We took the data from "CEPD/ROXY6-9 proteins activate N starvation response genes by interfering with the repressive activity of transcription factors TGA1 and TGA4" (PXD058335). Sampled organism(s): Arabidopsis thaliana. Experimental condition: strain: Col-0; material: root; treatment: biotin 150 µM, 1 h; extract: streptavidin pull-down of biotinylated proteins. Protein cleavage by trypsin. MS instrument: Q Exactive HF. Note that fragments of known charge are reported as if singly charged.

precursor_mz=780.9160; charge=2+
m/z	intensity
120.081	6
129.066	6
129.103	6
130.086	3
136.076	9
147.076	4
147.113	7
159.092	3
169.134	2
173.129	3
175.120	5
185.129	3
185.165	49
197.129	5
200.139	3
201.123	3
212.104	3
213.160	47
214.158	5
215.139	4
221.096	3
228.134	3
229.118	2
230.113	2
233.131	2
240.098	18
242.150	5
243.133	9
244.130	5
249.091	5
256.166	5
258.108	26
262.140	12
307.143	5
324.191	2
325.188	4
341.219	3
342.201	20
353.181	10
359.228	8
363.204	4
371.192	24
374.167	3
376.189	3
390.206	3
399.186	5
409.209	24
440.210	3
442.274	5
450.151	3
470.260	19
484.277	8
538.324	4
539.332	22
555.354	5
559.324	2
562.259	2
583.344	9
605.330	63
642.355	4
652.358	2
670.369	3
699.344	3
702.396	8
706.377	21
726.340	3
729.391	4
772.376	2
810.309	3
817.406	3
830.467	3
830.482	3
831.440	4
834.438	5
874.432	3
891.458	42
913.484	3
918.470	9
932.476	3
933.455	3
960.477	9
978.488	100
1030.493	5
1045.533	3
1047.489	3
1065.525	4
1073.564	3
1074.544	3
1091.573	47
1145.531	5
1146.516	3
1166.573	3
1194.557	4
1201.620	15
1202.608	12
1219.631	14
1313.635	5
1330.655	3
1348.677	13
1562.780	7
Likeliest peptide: VLEQLSGQTPVFS(+27.99)K
P(correct): 0.90
Alternative assignments: none
PTMs: formylation on S13
Elemental formula: C70H113N17O23
Bonds covered: 11 of 13
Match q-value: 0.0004
Measured neutral mass: 1559.817 Da
Identified fragments: y9 = 978.488, y5 = 605.330, a2 = 185.165, y10 = 1091.573, b2 = 213.160, y8 = 891.458, internal-EQ = 258.108, y3 = 409.209, internal-LEQ = 371.192, y6 = 706.377, b3 = 342.201, b4 = 470.260, internal-EQ-H2O = 240.098, y11-H2O = 1201.620, y11 = 1219.631, y12 = 1348.677, y2 = 262.140, y11-NH3 = 1202.608, internal-LEQ-H2O = 353.181, b5 = 583.344, y9-H2O = 960.477, internal-LE = 243.133, internal-LEQL = 484.277, y1 = 147.113, imm(F) = 120.081, y1-H2O = 129.103, y7 = 834.438, internal-QL = 242.150, internal-PV = 197.129, a5 = 555.354, y2-H2O = 244.130, internal-LE-CO = 215.139, internal-LS = 201.123, y7-NH3 = 817.406, internal-QT-H2O = 212.104, y10-H2O = 1073.564, y8-NH3 = 874.432, internal-SGQT = 374.167, y12-H2O = 1330.655, y1-NH3 = 130.086, y10-NH3 = 1074.544, internal-LS-CO = 173.129, internal-PV-CO = 169.134, b3-H2O = 324.191, internal-QT = 230.113